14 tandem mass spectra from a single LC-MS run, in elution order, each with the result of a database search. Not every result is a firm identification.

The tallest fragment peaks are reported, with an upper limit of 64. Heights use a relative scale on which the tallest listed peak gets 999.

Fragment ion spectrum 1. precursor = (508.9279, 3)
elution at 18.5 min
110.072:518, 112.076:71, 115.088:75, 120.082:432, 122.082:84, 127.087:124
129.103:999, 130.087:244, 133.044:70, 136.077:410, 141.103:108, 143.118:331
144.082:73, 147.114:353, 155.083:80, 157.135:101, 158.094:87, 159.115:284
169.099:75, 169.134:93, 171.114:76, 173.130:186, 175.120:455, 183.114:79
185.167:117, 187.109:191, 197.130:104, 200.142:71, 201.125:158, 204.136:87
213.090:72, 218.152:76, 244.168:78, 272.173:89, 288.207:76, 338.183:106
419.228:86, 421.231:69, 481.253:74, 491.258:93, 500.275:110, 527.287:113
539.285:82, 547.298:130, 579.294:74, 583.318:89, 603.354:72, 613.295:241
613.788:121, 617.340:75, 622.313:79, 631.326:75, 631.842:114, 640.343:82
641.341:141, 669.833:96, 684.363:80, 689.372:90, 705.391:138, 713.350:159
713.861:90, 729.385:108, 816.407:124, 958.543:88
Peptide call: not identified

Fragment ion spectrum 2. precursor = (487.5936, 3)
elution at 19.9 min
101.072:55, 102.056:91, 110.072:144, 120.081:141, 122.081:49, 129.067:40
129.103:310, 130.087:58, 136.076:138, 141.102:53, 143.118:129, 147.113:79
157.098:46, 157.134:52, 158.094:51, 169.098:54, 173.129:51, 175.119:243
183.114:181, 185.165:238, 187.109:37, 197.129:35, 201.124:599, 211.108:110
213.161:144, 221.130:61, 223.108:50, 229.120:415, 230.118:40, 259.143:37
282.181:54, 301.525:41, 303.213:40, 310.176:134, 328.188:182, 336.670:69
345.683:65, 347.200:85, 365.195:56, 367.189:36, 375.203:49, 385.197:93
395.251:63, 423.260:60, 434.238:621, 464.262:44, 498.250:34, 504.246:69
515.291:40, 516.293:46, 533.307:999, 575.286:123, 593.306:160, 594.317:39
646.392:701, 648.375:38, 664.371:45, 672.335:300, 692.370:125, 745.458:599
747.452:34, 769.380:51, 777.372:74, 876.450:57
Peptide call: GIH(cam)VEVPPAEAER
Est. probability: 0.50
Runners-up: (cam)-GIHVEVPPAEAER (confidence 0.20); none of these (confidence 0.30)
The site of the modification is ambiguous.
Peak labels (top candidate): 102.06: immonium E | 110.07: immonium H | 143.12: a2 | 158.09: y1-NH3 | 175.12: y1 | 336.67: y6++ | 365.20: b3 | 375.20: y3 | 385.20: y7++ | 464.26: b4 | 504.25: y4 | 575.29: y5 | 593.31: b5 | 672.34: y6 | 692.37: b6 | 769.38: y7

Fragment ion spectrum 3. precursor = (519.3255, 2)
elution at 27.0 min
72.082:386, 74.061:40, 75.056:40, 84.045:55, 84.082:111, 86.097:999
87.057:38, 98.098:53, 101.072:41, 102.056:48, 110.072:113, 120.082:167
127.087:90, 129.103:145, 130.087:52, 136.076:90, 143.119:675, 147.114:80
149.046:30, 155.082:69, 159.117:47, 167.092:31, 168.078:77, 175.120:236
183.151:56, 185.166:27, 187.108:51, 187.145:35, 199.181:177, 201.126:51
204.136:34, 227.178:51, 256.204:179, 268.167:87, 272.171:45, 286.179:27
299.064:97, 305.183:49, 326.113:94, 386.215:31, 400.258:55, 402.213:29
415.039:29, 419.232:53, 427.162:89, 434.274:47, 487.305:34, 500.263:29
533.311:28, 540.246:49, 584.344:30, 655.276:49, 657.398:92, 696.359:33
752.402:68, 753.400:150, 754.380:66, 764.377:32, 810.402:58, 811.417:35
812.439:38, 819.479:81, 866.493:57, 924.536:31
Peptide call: IGPLGLSPK(fo)K
Est. probability: 0.65
Runners-up: none of these (confidence 0.35)
Peak labels: 84.08: immonium K-NH3 | 86.10: immonium L/I | 129.10: y1-H2O | 130.09: y1-NH3 | 143.12: a2 | 147.11: y1 | 268.17: b3 | 286.18: y2-NH3 | 400.26: y3 | 434.27: y8++ | 657.40: y6

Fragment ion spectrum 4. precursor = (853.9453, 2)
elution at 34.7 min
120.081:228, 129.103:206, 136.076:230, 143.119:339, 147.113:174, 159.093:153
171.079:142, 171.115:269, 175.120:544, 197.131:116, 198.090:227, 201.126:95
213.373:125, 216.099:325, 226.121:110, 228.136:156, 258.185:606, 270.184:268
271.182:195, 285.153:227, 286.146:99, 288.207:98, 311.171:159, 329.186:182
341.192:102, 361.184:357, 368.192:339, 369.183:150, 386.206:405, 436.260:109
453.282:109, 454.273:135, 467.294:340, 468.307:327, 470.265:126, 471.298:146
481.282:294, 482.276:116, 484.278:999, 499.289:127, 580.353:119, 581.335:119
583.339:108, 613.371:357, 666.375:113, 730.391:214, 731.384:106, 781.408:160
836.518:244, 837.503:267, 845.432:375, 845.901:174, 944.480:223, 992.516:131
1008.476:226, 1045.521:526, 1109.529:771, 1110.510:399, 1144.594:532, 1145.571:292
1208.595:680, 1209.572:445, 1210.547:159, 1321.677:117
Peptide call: GINTLVTYDM(ox)VPEPK(me)
Est. probability: 0.35
Runners-up: GINTLVTYDM(ox)VPE(me)PK (confidence 0.15); none of these (confidence 0.50)
The site of the modification is ambiguous.
Peak labels (top candidate): 136.08: immonium Y | 143.12: a2 | 171.12: b2 | 197.13: int VP | 198.09: int NT-H2O | 201.13: int VT | 216.10: int NT | 228.14: int IN | 258.19: y2 | 285.15: b3 | 311.17: int INT-H2O | 329.19: int INT | 368.19: b4-H2O | 369.18: b4-NH3 | 386.21: b4 | 471.30: a5 | 481.28: b5-H2O | 484.28: y4 | 499.29: b5 | 580.35: b6-H2O | 581.34: b6-NH3 | 583.34: y5 | 730.39: y6 | 845.43: prec-NH3++ | 944.48: y8-CH4SO | 1008.48: y8 | 1045.52: y9-CH4SO | 1109.53: y9 | 1144.59: y10-CH4SO | 1208.60: y10 | 1321.68: y11

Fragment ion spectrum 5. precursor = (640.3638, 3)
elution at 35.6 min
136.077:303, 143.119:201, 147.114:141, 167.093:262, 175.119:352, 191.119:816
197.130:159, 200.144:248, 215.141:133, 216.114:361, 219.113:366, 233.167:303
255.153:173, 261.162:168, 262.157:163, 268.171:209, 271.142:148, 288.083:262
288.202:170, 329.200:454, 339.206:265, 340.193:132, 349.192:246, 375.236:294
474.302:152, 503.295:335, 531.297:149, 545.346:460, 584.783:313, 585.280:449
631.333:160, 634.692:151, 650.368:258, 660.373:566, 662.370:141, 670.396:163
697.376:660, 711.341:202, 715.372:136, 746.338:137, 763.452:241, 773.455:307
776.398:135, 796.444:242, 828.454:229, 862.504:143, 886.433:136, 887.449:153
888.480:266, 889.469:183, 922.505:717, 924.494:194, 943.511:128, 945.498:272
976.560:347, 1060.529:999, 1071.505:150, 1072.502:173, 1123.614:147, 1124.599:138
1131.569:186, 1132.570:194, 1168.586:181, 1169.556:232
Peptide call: APIRPDIVNFVH(cam)TNLR
Est. probability: 0.90
Runners-up: none close
Peak labels: 175.12: y1 | 268.17: b5++ | 288.20: y2 | 349.19: y5++ | 503.30: y4 | 634.69: prec-NH3+++ | 650.37: b6 | 697.38: y5 | 763.45: b7 | 796.44: y6 | 862.50: b8 | 943.51: y7 | 976.56: b9 | 1123.61: b10

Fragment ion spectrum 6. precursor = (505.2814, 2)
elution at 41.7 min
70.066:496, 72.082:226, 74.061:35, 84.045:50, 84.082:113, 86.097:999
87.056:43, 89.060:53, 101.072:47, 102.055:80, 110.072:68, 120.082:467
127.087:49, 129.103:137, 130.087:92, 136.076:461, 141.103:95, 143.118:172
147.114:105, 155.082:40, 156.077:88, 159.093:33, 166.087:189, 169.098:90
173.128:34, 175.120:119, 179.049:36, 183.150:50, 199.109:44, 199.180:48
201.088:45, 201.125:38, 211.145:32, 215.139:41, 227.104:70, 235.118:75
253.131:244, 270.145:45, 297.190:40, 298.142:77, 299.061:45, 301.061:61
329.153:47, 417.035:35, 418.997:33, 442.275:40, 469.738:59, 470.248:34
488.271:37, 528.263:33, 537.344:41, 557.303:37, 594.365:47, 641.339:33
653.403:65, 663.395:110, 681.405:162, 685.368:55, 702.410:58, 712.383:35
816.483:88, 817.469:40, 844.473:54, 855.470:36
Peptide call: unidentified

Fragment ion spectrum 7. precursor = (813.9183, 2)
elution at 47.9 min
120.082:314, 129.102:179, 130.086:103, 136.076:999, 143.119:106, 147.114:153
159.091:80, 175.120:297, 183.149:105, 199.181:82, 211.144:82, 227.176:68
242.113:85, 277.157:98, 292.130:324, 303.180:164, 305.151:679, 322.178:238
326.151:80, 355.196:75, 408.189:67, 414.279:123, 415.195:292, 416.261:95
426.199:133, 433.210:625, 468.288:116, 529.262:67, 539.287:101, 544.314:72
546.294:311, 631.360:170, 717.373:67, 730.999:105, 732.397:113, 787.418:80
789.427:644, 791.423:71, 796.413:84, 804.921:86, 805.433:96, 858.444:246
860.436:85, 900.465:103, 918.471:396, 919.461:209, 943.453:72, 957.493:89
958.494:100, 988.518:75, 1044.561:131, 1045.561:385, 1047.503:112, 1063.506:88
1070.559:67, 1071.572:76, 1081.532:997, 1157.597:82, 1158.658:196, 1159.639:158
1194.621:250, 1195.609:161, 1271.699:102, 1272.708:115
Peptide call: (fo)-IYQIYEGTSQIQR
Est. probability: 0.85
Runners-up: none of these (confidence 0.15)
Peak labels: 136.08: immonium Y | 175.12: y1 | 277.16: a2 | 292.13: int YQ | 303.18: y2 | 305.15: b2 | 415.20: b3-H2O | 416.26: y3 | 433.21: b3 | 529.26: b4-NH3 | 544.31: y4 | 546.29: b4 | 631.36: y5 | 732.40: y6 | 789.43: y7 | 900.47: y8-H2O | 918.47: y8 | 1063.51: y9-H2O | 1081.53: y9 | 1194.62: y10

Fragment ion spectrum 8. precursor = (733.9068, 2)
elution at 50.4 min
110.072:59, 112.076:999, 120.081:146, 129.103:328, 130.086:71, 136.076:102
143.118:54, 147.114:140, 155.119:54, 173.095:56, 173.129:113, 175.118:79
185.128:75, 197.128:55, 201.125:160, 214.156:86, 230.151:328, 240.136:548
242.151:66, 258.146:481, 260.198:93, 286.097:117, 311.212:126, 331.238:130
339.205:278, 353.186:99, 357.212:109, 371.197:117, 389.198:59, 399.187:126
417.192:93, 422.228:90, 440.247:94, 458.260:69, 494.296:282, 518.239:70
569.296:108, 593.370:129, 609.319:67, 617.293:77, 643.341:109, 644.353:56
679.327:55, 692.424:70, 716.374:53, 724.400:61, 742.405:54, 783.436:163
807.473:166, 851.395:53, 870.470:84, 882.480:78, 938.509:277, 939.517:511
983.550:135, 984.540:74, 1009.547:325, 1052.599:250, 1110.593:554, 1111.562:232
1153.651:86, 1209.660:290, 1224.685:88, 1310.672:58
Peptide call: K(fo)TVTAMDVVYALK
Est. probability: 0.90
Runners-up: none close
Peak labels: 129.10: a1 | 130.09: y1-NH3 | 136.08: immonium Y | 147.11: y1 | 173.10: int TA | 173.13: int TV-CO | 185.13: int AL | 201.13: int TV | 230.15: a2 | 240.14: b2-H2O | 258.15: b2 | 260.20: y2 | 331.24: y3 | 339.21: b3-H2O | 357.21: b3 | 440.25: b4-H2O | 458.26: b4 | 494.30: y4 | 593.37: y5 | 807.47: y7 | 938.51: y8 | 1009.55: y9 | 1110.59: y10 | 1209.66: y11

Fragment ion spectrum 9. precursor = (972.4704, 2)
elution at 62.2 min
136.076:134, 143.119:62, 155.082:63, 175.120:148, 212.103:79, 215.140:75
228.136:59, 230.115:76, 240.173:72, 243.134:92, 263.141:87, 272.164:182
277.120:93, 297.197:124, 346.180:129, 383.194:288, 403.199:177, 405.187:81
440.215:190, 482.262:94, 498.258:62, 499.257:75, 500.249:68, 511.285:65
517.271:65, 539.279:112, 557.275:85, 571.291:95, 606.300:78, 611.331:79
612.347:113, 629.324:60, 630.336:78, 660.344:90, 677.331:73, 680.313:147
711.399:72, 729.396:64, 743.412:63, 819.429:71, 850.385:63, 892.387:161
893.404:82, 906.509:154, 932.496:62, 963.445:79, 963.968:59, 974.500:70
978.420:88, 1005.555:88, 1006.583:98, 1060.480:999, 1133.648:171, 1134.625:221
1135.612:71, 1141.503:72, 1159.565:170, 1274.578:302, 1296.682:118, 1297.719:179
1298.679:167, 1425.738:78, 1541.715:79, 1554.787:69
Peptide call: (fo)-GFIGPGIDVPAPDMSTGER
Est. probability: 0.90
Runners-up: none close
Peak labels: 175.12: y1 | 212.10: int GPG | 346.18: b3 | 383.19: int PGID | 403.20: b4 | 482.26: int PGIDV | 500.25: b5 | 557.28: b6 | 680.31: y6 | 892.39: y8 | 963.45: prec-H2O++ | 963.97: prec-NH3++ | 1060.48: y10 | 1159.57: y11 | 1274.58: y12 | 1541.72: y15

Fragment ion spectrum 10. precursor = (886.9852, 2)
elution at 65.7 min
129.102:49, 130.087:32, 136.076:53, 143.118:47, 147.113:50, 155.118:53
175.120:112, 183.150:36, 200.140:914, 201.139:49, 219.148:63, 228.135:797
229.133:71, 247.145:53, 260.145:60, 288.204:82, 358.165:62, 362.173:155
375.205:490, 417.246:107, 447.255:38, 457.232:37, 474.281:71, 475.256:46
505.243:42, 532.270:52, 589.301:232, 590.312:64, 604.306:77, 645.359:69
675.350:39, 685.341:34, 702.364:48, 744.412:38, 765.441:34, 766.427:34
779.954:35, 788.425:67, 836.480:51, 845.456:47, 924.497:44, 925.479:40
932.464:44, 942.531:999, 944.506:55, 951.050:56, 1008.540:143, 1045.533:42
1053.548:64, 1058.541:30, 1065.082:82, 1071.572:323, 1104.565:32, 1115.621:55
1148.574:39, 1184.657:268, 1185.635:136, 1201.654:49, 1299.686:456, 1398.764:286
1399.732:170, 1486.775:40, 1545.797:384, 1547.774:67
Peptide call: (cam)-AVFVDLEPTVIDEIR
Est. probability: 0.70
Runners-up: none of these (confidence 0.30)
Peak labels: 175.12: y1 | 200.14: a2 | 219.15: int VF-CO | 228.14: b2 | 247.15: int VF | 288.20: y2 | 358.17: int DLE | 362.17: int FVD | 375.21: b3 | 417.25: y3 | 457.23: int VDLE | 475.26: int FVDL | 532.27: y4 | 589.30: b5 | 645.36: y5 | 942.53: y8 | 1071.57: y9 | 1184.66: y10 | 1299.69: y11 | 1398.76: y12

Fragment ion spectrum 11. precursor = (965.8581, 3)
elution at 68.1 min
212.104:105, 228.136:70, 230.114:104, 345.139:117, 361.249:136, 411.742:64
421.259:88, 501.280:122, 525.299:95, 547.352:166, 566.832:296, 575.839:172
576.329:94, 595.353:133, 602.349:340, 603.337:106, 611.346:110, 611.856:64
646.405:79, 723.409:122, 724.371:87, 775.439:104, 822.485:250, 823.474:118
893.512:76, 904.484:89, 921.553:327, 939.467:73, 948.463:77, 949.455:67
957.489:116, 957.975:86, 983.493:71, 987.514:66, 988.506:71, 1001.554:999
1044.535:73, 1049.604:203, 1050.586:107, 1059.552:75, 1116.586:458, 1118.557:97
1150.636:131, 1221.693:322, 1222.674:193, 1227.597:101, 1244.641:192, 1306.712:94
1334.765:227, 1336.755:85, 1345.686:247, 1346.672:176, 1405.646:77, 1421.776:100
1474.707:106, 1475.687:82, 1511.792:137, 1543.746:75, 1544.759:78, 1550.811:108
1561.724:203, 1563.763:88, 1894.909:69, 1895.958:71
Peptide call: not identified

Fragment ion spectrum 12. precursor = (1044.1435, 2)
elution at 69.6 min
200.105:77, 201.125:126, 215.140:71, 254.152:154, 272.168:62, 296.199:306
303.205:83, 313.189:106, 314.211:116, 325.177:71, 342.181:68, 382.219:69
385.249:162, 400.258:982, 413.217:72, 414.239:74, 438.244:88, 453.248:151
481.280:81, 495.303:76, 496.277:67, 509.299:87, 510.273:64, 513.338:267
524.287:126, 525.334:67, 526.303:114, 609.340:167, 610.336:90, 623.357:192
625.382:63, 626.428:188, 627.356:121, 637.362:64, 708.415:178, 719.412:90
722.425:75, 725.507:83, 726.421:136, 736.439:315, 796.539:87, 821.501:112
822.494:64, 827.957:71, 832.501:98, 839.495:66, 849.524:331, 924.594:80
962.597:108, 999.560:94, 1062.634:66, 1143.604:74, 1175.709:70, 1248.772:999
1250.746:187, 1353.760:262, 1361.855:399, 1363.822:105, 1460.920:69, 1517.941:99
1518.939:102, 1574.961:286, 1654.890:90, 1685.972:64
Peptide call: VTIAQGGVLPNIQAVLLPK(fo)K
Est. probability: 0.90
Runners-up: none close
Peak labels: 200.11: int AQ | 201.13: b2 | 215.14: int TI | 254.15: int PK(fo) | 296.20: b3-H2O | 303.21: y2 | 313.19: int IAQ | 314.21: b3 | 342.18: int QGGV | 385.25: b4 | 400.26: y3 | 414.24: int TIAQ | 453.25: int PNIQ | 495.30: b5-H2O | 496.28: b5-NH3 | 513.34: y4 | 524.29: int PNIQA | 609.34: b7-H2O | 610.34: b7-NH3 | 623.36: int PNIQAV | 626.43: y5 | 627.36: b7 | 708.42: b8-H2O | 725.51: y6 | 726.42: b8 | 796.54: y7 | 821.50: b9-H2O | 839.50: b9 | 924.59: y8 | 1248.77: y11 | 1361.86: y12 | 1460.92: y13 | 1517.94: y14 | 1518.94: y14 isotope | 1574.96: y15 | 1685.97: y16-NH3

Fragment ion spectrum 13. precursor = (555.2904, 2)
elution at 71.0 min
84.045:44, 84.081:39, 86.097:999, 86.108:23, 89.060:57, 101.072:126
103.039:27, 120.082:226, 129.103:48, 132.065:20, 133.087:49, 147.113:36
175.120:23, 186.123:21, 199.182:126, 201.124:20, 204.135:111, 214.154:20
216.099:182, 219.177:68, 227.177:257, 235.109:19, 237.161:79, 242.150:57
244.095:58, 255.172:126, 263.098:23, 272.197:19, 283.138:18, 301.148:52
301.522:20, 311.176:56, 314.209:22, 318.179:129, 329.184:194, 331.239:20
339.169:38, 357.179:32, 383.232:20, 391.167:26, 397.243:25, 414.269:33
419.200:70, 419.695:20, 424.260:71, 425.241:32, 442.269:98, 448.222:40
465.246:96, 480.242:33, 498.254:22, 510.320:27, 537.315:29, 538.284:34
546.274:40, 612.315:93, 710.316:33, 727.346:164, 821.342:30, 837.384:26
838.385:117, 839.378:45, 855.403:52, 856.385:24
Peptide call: (fo)-LLQDFFNGK
Est. probability: 0.85
Runners-up: none of these (confidence 0.15)
Peak labels: 84.05: immonium Q-NH3 | 84.08: immonium K-NH3 | 86.10: immonium L/I | 101.07: immonium Q | 120.08: immonium F | 129.10: y1-H2O | 147.11: y1 | 186.12: y2-H2O | 204.14: y2 | 214.15: int LQ-CO | 216.10: int QD-CO | 227.18: a2 | 237.16: b2-H2O | 242.15: int LQ | 244.10: int QD | 255.17: b2 | 301.15: y3-NH3 | 318.18: y3 | 357.18: int LQD | 383.23: b3 | 419.20: y7-H2O++ | 419.70: y7-NH3++ | 448.22: y4-NH3 | 465.25: y4 | 480.24: b4-H2O | 498.25: b4 | 546.27: prec-H2O++ | 612.32: y5 | 710.32: y6-NH3 | 727.35: y6 | 837.38: y7-H2O | 838.39: y7-NH3 | 855.40: y7

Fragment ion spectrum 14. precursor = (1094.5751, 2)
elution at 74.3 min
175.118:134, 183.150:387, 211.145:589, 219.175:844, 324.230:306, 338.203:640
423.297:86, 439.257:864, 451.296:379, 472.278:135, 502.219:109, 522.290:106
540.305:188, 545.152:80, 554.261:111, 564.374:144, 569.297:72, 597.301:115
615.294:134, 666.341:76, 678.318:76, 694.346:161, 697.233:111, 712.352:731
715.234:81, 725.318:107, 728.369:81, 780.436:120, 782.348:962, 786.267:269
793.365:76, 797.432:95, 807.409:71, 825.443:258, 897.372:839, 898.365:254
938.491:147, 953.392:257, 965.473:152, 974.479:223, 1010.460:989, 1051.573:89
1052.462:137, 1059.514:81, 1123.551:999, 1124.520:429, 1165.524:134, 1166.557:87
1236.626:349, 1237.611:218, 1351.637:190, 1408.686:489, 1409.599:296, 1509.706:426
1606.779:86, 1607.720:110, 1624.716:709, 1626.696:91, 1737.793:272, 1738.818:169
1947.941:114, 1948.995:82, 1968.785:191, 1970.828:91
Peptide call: (fo)-LVPLLDTGDIIIDGGNSEYR
Est. probability: 0.90
Runners-up: none close
Peak labels: 175.12: y1 | 183.15: int PL-CO | 211.15: int PL | 324.23: int PLL | 338.20: b3 | 423.30: a4 | 439.26: int PLLD | 451.30: b4 | 554.26: y4 | 564.37: b5 | 725.32: y6 | 780.44: b7 | 782.35: y7 | 897.37: y8 | 965.47: y18-H2O++ | 974.48: y18++ | 1010.46: y9 | 1123.55: y10 | 1236.63: y11 | 1351.64: y12 | 1408.69: y13 | 1509.71: y14 | 1607.72: y15-NH3 | 1624.72: y15 | 1947.94: y18

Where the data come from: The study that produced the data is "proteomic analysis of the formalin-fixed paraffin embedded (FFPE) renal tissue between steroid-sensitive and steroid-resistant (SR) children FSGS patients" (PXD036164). Sample: Homo sapiens. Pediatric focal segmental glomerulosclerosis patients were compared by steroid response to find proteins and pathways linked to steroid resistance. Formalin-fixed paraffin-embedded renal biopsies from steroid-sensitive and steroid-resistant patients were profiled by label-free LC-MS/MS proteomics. Conditions of this sample: material: kidney biopsy, formalin-fixed paraffin-embedded; clinical group: focal segmental glomerulosclerosis (children). Protease: trypsin. Instrument used: Q Exactive HF. Fragmentation used: HCD.